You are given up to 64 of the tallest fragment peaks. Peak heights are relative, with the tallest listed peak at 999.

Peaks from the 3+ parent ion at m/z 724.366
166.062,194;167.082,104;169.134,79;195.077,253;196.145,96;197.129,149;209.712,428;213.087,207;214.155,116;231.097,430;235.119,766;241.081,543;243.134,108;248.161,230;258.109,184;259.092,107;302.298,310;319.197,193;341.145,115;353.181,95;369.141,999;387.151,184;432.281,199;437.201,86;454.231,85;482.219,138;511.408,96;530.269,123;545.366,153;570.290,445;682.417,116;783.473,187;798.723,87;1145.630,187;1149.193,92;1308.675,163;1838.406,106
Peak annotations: 248.161 [y(2) +TK] | 319.197 [y(3) +A] | 432.281 [y(4) +L] | 545.366 [y(5) +I] | 682.417 [y(6) +H] | 783.473 [y(7) +T] | 1145.630 [y(10) +NTF] | 259.092 [b(2) +EE] | 387.151 [b(3) +Q] | 241.081 [b(2)-H2O] | 369.141 [b(3)-H2O] | 482.219 [b(4)-H2O] | 231.097 [a(2)] | 235.119 [int(PH)] | 243.134 [int(IE)] | 258.109 [int(EQ)]
Match: EEQIEPHYNTFTHILATK - 99%
Calculated mass: 2170.0695 Da | Intensity explained: 58% | From protein: Enoyl reductase (ER) domain-containing protein (G6F64_004233, A0A9P6XCS4) | Precursor neutral mass: 2170.076 Da | Order not fixed by the main ion series: I4-Y8, N9-F11, T17-K18

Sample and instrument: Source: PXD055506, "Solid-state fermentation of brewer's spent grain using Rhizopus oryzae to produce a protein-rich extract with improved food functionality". Species listed for the study: Hordeum vulgare and Rhizopus arrhizus. Proteins extracted in iST PreOmics Lyse buffer with focused ultrasonication, digested with the iST PreOmics kit; LC-MS/MS on a Q Exactive HF. Sample conditions: treatment: solid-state fermentation with Rhizopus oryzae; material: brewer's spent grain. Protease: trypsin. Spectra from Q Exactive HF, fragmentation method HCD.